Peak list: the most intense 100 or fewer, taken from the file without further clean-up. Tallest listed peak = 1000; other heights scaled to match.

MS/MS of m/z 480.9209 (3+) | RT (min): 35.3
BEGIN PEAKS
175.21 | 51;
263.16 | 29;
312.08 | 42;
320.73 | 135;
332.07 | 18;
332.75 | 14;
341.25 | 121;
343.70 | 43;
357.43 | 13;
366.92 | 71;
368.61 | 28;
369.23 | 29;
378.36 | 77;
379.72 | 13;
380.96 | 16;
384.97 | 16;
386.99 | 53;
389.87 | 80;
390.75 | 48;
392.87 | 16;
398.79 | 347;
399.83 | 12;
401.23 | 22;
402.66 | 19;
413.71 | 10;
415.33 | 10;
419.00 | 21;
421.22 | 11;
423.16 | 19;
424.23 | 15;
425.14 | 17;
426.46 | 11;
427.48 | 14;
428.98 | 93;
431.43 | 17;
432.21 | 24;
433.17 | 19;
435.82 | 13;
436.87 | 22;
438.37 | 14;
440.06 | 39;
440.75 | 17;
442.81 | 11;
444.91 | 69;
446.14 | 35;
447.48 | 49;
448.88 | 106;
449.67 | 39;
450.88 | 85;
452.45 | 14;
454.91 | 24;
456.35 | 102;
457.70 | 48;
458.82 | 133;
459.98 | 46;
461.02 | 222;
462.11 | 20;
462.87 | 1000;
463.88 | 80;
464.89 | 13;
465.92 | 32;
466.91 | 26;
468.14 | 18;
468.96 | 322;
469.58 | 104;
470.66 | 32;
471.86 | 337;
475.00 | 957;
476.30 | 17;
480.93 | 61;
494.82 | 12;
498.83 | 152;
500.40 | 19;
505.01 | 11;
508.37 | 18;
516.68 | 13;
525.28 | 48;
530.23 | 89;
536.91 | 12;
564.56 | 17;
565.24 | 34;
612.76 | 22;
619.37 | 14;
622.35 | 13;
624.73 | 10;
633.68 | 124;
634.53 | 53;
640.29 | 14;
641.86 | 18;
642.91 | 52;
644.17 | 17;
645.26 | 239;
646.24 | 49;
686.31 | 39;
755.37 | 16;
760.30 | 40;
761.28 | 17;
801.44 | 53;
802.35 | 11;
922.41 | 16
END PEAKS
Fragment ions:
m/z 175.21: y1
m/z 525.28: y4
m/z 341.25: y5^2
m/z 398.79: y6^2
m/z 456.35: y7^2
m/z 530.23: b3
m/z 645.26: b4
m/z 760.30: b5
m/z 458.82: b6^2
m/z 633.68: b9^2
m/z 475.00: prec-H2O^3
m/z 646.24: b4 M+1
m/z 761.28: b5 M+1
Leading candidate: (tmt)-NADDDRPPRR
Confidence in the match: tentative, 60%
Neutral mass: 1439.741 Da

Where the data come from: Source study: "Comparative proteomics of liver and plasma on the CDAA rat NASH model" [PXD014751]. Sample from Rattus norvegicus. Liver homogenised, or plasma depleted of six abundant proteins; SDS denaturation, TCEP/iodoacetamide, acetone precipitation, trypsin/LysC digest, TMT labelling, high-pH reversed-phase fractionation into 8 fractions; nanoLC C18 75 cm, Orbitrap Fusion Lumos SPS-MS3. Conditions of this sample: strain: Han Wistar (RjHan:WI); time: 12 weeks on diet; diet: CDAA and CSAA animals mixed in one TMT plex. The protease used was trypsin. Mass spectrometer: Orbitrap Fusion Lumos. Fragmentation method: CID. MS2 resolution: low (0.5 m/z tolerance).